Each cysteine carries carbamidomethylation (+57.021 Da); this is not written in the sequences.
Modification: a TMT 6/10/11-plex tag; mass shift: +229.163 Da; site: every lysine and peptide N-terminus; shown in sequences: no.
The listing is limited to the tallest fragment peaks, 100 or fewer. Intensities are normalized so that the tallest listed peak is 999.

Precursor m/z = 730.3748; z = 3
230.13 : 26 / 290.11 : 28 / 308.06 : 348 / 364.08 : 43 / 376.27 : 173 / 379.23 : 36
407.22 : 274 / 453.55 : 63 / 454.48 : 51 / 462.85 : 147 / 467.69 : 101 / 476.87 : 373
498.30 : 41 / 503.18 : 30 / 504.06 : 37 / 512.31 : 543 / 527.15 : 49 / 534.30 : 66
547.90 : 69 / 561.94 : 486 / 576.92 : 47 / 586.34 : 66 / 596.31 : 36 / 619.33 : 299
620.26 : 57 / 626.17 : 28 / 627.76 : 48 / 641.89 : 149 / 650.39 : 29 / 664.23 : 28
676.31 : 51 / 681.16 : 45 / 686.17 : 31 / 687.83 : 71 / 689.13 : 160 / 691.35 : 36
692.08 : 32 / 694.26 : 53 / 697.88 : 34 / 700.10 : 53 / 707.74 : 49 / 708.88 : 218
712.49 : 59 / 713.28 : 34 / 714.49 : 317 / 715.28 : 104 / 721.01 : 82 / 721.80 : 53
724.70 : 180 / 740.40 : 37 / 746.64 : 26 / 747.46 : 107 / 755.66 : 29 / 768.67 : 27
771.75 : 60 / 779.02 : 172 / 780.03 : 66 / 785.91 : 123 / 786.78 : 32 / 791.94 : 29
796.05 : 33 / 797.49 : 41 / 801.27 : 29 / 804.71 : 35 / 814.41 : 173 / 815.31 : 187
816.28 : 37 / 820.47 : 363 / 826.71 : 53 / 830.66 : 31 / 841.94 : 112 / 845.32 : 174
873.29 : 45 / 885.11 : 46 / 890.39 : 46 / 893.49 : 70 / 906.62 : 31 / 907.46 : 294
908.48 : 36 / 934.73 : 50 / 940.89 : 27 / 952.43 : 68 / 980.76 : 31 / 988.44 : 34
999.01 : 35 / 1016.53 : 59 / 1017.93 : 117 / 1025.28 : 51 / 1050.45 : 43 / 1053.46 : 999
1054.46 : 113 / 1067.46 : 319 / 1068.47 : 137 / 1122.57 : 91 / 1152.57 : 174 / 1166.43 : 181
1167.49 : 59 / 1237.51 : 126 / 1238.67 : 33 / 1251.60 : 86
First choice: EVQQTHAVCCQGWK 0.99
Modifications: only the fixed ones; Chemical formula: C88[13C]8H151N25[15N]2O27S2; Calculated mass: 2188.0923 Da; Precursor error: +4.7 ppm; Explained intensity: 42%; Cleavages seen: 11 of 13; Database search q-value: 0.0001; From protein: Epidermal growth factor-like protein 8 (EGFL8, Q99944); Protein positions: 88-101; Measured neutral mass: 2188.103 Da
Peak identities:
376.27,y1
476.87,b6(2+)
512.31,b7(2+)
561.94,b8(2+)
586.34,b3
619.33,y3 or y8(2+)
641.89,b9(2+)
687.83,y9(2+)
714.49,b4
724.70,precursor-H2O(3+)
747.46,y4
785.91,b11(2+)
814.41,b12(2+)
815.31,b5
816.28,b5 M+1
907.46,y5 or b13(2+)
952.43,b6
1067.46,y6
1068.47,y6 M+1
1122.57,b8
1166.43,y7
1167.49,y7 M+1
1237.51,y8
1238.67,y8 M+1

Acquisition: Material from Homo sapiens was analysed. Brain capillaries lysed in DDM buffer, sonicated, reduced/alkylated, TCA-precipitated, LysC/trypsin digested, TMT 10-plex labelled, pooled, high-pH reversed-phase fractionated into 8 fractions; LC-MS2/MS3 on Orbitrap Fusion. Proteolysis: trypsin. Instrument: Orbitrap Fusion; fragmentation: CID. The fragment scans are low resolution (about ±0.5 m/z).